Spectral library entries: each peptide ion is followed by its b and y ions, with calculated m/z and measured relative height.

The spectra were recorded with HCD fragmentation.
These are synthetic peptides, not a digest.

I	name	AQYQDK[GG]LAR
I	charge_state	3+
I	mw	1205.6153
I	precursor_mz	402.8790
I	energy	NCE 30
#,Peak m/z,Abundance,Annotation
1,175.119,46,y1
2,180.124,1,y3++
3,200.103,67,b2
4,246.156,87,y2
5,301.193,8,y4++
6,358.706,5,y5++
7,359.240,100,y3
8,363.166,8,b3
9,422.735,4,y6++
10,491.225,1,b4
11,504.267,20,y7++
12,601.378,28,y4
13,606.252,2,b5
14,716.405,87,y5
15,844.464,28,y6
16,1007.527,2,y7

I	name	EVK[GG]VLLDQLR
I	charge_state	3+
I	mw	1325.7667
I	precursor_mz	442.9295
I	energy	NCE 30
#,Peak m/z,Abundance,Annotation
1,175.119,25,y1
2,229.118,8,b2
3,266.148,1,y4++
4,288.203,11,y2
5,322.690,3,y5++
6,342.208,12,b5++
7,416.262,37,y3
8,471.256,5,b3
9,531.289,100,y4
10,549.835,3,y8++
11,570.325,4,b4
12,644.373,77,y5
13,683.409,6,b5
14,757.457,22,y6
15,856.525,4,y7

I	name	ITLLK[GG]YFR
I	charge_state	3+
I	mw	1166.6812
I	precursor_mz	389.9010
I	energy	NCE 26
#,Peak m/z,Abundance,Annotation
1,175.119,15,y1
2,215.139,58,b2
3,322.187,34,y2
4,328.223,9,b3
5,364.198,14,y4++
6,420.740,42,y5++
7,441.307,3,b4
8,477.282,21,y6++
9,485.251,100,y3
10,527.806,11,y7++
11,727.389,76,y4
12,840.473,67,y5
13,953.557,3,y6

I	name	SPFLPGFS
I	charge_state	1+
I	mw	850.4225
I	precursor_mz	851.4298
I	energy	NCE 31
#,Peak m/z,Abundance,Annotation
1,185.092,12,b2
2,253.118,18,y2
3,332.160,97,b3
4,407.193,100,y4
5,445.245,18,b4
6,520.277,13,y5
7,599.319,5,b6

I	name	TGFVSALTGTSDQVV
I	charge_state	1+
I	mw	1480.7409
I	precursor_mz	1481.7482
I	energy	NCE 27
#,Peak m/z,Abundance,Annotation
1,306.145,32,b3
2,405.213,25,b4
3,492.245,19,b5
4,563.282,58,b6
5,676.366,98,b7
6,705.341,21,y7
7,777.414,68,b8
8,806.389,100,y8
9,834.436,34,b9
10,919.473,43,y9
11,935.483,58,b10
12,1137.542,33,b12
13,1265.601,49,b13
14,1364.669,80,b14

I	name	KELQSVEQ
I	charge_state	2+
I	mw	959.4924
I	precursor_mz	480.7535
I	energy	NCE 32
#,Peak m/z,Abundance,Annotation
1,147.076,100,y1
2,258.145,8,b2
3,276.119,14,y2
4,293.663,3,b5++
5,371.229,12,b3
6,462.219,3,y4
7,499.287,11,b4
8,586.320,22,b5
9,685.388,25,b6
10,814.430,19,b7

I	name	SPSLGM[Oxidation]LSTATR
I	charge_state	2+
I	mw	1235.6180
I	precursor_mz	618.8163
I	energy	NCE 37
#,Peak m/z,Abundance,Annotation
1,175.119,41,y1
2,185.092,100,b2
3,272.124,61,b3
4,276.167,4,y2
5,347.204,8,y3
6,448.251,18,y4
7,535.283,59,y5
8,575.300,16,y11++
9,648.367,61,y6
10,795.403,20,y7
11,852.424,78,y8
12,965.508,24,y9
13,1052.541,31,y10

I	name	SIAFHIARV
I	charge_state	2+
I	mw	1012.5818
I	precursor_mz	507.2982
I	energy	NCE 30
#,Peak m/z,Abundance,Annotation
1,118.086,17,y1
2,201.123,61,b2
3,272.160,43,b3
4,274.187,6,y2
5,298.187,43,y5++
6,345.224,20,y3
7,371.722,34,y6++
8,407.240,77,y7++
9,448.759,8,b8++
10,458.309,37,y4
11,463.782,9,y8++
12,556.288,9,b5
13,595.367,75,y5
14,669.372,8,b6
15,740.409,4,b7
16,742.436,43,y6
17,813.473,100,y7

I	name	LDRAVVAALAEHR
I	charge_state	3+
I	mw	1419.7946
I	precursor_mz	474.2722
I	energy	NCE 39
#,Peak m/z,Abundance,Annotation
1,156.593,6,y2++
2,175.119,58,y1
3,228.632,2,b4++
4,256.632,10,y4++
5,278.166,4,b5++
6,312.178,91,y2
7,313.174,19,y5++
8,327.700,2,b6++
9,348.693,2,y6++
10,363.219,1,b7++
11,385.219,14,b3
12,441.220,32,y3
13,455.279,1,b9++
14,456.257,18,b4
15,512.258,100,y4
16,555.325,55,b5
17,625.342,38,y5
18,654.393,33,b6
19,696.379,24,y6
20,725.430,38,b7
21,767.416,14,y7
22,796.468,36,b8
23,866.484,1,y8
24,909.552,2,b9

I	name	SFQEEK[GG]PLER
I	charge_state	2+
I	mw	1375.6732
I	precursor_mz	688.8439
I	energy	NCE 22
#,Peak m/z,Abundance,Annotation
1,175.119,17,y1
2,235.108,22,b2
3,363.166,31,b3
4,492.209,20,b4
5,514.298,100,y4
6,571.794,73,y8++
7,621.251,20,b5
8,645.328,14,y9++
9,756.436,49,y5
10,863.389,54,b6
11,885.479,53,y6
12,1014.521,78,y7
13,1142.580,21,y8
14,1202.569,14,b9

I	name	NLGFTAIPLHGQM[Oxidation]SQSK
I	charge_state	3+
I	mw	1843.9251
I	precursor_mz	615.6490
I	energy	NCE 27
#,Peak m/z,Abundance,Annotation
1,147.113,1,y1
2,228.134,43,b2
3,234.145,2,y2
4,285.156,18,b3
5,432.224,4,b4
6,459.709,6,y8++
7,516.251,2,y9++
8,533.272,3,b5
9,564.777,38,y10++
10,604.309,5,b6
11,621.319,12,y11++
12,656.838,15,y12++
13,707.361,40,y13++
14,780.896,18,y14++
15,809.406,100,y15++
16,865.948,1,y16++
17,918.410,5,y8
18,1128.547,28,y10

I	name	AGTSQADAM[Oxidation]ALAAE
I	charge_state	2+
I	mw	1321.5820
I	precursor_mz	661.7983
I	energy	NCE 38
#,Peak m/z,Abundance,Annotation
1,129.066,3,b2
2,148.060,100,y1
3,219.098,63,y2
4,230.114,5,b3
5,445.204,6,b5
6,516.241,8,b6
7,631.268,9,b7
8,702.305,22,b8
9,849.341,18,b9
10,920.378,23,b10

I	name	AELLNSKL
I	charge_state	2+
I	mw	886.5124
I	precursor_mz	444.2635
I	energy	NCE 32
#,Peak m/z,Abundance,Annotation
1,132.102,7,y1
2,201.087,100,b2
3,260.197,29,y2
4,314.171,16,b3
5,347.229,28,y3
6,461.272,55,y4
7,574.356,49,y5
8,628.330,6,b6
9,687.440,51,y6
10,816.483,6,y7